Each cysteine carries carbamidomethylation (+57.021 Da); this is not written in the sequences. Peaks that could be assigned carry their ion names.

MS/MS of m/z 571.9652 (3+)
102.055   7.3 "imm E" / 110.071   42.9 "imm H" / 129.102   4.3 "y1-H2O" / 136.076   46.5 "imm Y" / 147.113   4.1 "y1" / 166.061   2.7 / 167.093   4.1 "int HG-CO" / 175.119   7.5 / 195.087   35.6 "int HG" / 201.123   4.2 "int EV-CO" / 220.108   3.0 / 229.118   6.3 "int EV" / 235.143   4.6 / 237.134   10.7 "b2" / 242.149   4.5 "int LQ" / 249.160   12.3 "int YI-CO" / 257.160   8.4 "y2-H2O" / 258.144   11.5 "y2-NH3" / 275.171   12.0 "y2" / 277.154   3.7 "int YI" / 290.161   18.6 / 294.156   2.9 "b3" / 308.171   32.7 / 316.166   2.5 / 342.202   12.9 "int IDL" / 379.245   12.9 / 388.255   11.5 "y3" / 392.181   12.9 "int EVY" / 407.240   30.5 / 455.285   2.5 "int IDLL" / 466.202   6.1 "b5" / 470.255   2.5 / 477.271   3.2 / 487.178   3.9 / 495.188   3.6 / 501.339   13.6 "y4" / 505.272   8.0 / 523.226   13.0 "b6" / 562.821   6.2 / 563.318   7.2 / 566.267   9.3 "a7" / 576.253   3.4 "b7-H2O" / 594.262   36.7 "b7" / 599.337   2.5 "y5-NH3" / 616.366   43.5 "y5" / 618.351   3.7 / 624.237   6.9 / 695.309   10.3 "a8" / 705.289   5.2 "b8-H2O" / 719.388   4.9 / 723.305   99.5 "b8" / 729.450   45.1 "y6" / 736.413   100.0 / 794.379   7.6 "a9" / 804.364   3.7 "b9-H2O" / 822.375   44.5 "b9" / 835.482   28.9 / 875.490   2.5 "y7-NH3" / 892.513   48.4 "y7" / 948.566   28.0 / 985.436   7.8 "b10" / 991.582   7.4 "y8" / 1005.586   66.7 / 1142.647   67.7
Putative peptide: VHGGDGAEVYIDLLQK (0.99)
Elemental formula: C76H120N20O25
Calculated monoisotopic mass: 1712.8733 Da
Mass error: +0.2 ppm
Share of listed intensity explained: 60%
Backbone bonds with an ion: 13 of 15
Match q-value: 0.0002
Neutral mass: 1712.874 Da

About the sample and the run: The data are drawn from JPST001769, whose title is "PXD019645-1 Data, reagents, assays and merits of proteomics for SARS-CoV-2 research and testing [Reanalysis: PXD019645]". The data also served to build spectral libraries for DIA and PRM assays of SARS-CoV-2 proteins. Digestion protease: trypsin. Analysis was carried out on Orbitrap Fusion Lumos.